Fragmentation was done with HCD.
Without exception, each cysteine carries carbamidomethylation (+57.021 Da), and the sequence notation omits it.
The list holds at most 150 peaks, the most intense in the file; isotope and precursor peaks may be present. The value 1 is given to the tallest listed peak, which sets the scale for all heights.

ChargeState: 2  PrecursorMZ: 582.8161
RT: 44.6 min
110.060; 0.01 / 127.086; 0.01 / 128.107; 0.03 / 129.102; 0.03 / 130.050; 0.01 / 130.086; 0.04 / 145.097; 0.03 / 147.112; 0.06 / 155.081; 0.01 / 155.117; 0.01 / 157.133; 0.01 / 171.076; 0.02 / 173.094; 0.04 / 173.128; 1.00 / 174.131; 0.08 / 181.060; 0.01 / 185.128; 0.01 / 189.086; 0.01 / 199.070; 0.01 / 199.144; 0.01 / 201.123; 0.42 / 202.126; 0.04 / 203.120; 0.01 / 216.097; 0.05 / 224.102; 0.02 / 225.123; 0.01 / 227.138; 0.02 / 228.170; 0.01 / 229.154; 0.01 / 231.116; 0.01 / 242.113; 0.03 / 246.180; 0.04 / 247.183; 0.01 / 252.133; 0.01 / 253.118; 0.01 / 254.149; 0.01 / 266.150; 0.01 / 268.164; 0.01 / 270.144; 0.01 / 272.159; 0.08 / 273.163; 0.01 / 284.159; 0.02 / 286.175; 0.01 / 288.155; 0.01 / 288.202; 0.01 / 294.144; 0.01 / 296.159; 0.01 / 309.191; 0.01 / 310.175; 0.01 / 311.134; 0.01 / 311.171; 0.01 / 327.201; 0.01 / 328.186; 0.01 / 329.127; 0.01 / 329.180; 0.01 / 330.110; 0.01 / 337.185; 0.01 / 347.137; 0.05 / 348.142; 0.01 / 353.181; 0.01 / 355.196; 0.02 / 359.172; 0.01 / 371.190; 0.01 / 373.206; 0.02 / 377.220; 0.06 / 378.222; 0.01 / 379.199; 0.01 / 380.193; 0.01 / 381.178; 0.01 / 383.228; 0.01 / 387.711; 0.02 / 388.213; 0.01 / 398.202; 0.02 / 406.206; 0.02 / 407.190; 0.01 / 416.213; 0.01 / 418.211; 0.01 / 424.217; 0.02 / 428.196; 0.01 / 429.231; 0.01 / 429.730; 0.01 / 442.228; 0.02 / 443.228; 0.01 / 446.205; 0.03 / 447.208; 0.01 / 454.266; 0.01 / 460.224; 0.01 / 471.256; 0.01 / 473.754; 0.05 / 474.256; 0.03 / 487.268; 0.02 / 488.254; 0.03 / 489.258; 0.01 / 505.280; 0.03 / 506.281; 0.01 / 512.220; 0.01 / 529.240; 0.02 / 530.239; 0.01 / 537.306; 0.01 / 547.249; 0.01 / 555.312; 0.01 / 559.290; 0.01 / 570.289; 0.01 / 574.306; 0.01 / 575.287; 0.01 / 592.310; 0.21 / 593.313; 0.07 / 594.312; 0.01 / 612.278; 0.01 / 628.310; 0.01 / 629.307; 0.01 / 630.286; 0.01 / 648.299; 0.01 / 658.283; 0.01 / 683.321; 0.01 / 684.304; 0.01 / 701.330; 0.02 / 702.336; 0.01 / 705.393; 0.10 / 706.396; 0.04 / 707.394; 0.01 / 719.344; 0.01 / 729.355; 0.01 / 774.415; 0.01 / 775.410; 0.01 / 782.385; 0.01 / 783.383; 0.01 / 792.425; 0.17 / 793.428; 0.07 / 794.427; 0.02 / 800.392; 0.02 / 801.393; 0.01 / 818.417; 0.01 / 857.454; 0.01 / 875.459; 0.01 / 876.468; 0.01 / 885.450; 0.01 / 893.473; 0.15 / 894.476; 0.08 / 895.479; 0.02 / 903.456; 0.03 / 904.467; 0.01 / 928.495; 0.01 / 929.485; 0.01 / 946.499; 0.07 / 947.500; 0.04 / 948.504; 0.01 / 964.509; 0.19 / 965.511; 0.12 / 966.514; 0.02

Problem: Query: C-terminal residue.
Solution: That is lysine (K).

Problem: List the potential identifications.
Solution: SLATSISQMVK
Est. probability: 0.99
Runners-up: none found

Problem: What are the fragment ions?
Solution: y1-H2O = 129.102, y1-NH3 = 130.086, y1 = 147.112, LA-CO internal = 157.133, TS-H2O internal = 171.076, a2 = 173.128, a2 iso1 = 174.131, LA internal = 185.128, TS internal = 189.086, b2 = 201.123, b2 iso1 = 202.126, MV-CO internal = 203.120, SQ internal = 216.097, y2-H2O = 228.170, y2-NH3 = 229.154, MV internal = 231.116, y2 = 246.180, y2 iso1 = 247.183, b3-H2O = 254.149, LAT-H2O internal = 268.164, SIS-H2O internal = 270.144, b3 = 272.159, b3 iso1 = 273.163, LAT internal = 286.175, SIS internal = 288.155, ISQ-H2O internal = 311.171, SQM-H2O internal = 329.127, ISQ internal = 329.180, SQM internal = 347.137, SQM internal iso1 = 348.142, b4-H2O = 355.196, QMV internal = 359.172, b4 = 373.206, y3 = 377.220, y3 iso1 = 378.222, y7-H2O++ = 387.711, y7-H2O++ iso1 = 388.213, SISQ internal = 416.213, b5-H2O = 442.228, b5-H2O iso1 = 443.228, SQMV internal = 446.205, SQMV internal iso1 = 447.208, ISQM internal = 460.224, y9-H2O++ = 473.754, y9-H2O++ iso1 = 474.256, y4-H2O = 487.268, y4-NH3 = 488.254, y4-NH3 iso1 = 489.258, y4 = 505.280, y4 iso1 = 506.281, b6-H2O = 555.312, p-NH3++ = 574.306, y5-NH3 = 575.287, y5 = 592.310, y5 iso1 = 593.313, y5 iso2 = 594.312, y6 = 705.393, y6 iso1 = 706.396, y6 iso2 = 707.394, y7-H2O = 774.415, y7 = 792.425, y7 iso1 = 793.428, y7 iso2 = 794.427, y8-H2O = 875.459, y8-H2O iso1 = 876.468, y8 = 893.473, y8 iso1 = 894.476, y8 iso2 = 895.479, y9-H2O = 946.499, y9-H2O iso1 = 947.500, y9-H2O iso2 = 948.504, y9 = 964.509, y9 iso1 = 965.511, y9 iso2 = 966.514